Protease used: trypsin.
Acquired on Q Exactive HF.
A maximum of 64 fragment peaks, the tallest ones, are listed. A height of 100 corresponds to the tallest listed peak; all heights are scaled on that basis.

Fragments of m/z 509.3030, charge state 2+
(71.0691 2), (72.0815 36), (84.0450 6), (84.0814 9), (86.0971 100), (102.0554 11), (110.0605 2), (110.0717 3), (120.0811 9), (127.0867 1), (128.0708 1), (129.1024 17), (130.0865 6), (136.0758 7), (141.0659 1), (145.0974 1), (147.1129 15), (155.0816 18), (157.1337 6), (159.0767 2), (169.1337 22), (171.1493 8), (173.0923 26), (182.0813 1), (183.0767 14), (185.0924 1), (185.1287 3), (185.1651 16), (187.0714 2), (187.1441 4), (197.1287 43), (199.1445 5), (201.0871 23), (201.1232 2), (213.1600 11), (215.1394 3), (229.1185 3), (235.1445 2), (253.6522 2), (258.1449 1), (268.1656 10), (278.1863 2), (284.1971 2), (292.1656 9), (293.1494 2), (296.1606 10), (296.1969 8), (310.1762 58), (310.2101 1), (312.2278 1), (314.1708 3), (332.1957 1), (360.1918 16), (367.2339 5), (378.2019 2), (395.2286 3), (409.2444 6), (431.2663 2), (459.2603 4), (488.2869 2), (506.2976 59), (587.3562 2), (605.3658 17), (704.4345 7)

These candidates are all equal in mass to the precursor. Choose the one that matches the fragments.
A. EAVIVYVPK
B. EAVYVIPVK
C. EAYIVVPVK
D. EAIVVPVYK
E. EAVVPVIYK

D, which is EAIVVPVYK. b and y ions matched in the spectrum: 5 for A, 2 for B, 2 for C, 9 for D and 3 for E.

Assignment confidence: 0.99
Peaks accounted for:
mz,ion
86.10,imm(L/I)
506.30,y4
310.18,y2
197.13,internal VP
72.08,imm(V)
173.09,a2
201.09,b2
169.13,internal VP-CO
129.10,y1-H2O
605.37,y5
360.19,internal PVY
185.17,internal IV-CO
147.11,y1
183.08,b2-H2O
213.16,internal IV
102.06,a1
296.16,b3-H2O
292.17,y2-H2O
84.08,imm(K-NH3)
296.20,internal VVP
171.15,internal VV-CO
704.43,y6
136.08,imm(Y)
409.24,y3
84.05,imm(E-H2O)
157.13,internal AI-CO
130.09,y1-NH3
199.14,internal VV
459.26,internal VPVY
395.23,b4-H2O
314.17,b3
185.13,internal AI
253.65,y4++
284.20,internal AIV
488.29,y4-H2O
293.15,y2-NH3
312.23,internal IVV